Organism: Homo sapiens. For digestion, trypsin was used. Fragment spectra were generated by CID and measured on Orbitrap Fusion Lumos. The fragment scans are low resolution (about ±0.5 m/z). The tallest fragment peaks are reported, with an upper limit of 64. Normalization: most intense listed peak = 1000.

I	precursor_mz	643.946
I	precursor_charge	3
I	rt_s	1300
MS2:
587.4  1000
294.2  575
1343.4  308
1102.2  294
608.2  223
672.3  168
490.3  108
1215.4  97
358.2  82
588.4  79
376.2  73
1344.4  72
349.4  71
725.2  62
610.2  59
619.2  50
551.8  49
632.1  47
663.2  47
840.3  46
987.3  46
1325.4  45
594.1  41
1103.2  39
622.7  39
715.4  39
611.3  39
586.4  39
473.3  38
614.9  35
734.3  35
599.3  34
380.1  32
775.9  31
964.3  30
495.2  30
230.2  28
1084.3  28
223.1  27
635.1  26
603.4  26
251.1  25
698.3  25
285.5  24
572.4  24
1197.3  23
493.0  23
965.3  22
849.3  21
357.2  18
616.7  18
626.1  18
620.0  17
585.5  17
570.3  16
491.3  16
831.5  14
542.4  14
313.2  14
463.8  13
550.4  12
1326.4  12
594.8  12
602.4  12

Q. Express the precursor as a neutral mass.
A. A neutral mass of 1928.816 Da follows from (m/z − 1.00728) × 3.

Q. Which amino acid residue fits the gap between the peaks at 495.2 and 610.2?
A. Observed difference: 115.0. Matching residue: aspartate (D). Residue mass: 115.0.

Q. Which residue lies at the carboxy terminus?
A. It is lysine (K).

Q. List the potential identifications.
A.
1. SYEDDDDM(+15.99)DLQPNK(+229.16), 0.99

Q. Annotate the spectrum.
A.
a2	223.1
b2	251.1
y3++	294.2
y1-H2O or y4++	358.2
y1	376.2
b3	380.1
y2-NH3	473.3
y2	490.3
y2 M+1	491.3
b4	495.2
b9++	551.8
y3	587.4
y3 M+1	588.4
b10-H2O++	599.3
y8++	603.4
b10++	608.2
b5	610.2
b11-H2O++	663.2
b11++	672.3
y4	715.4
b6	725.2
y11++	775.9
b8	987.3
b9-H2O	1084.3
b9	1102.2
b9 M+1	1103.2
b10-H2O	1197.3
b10	1215.4
b11-H2O	1325.4
b11	1343.4
b11 M+1	1344.4

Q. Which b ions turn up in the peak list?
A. b2, b3, b4, b5, b6, b8, b9, b10 and b11.

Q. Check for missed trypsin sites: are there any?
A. Zero missed sites.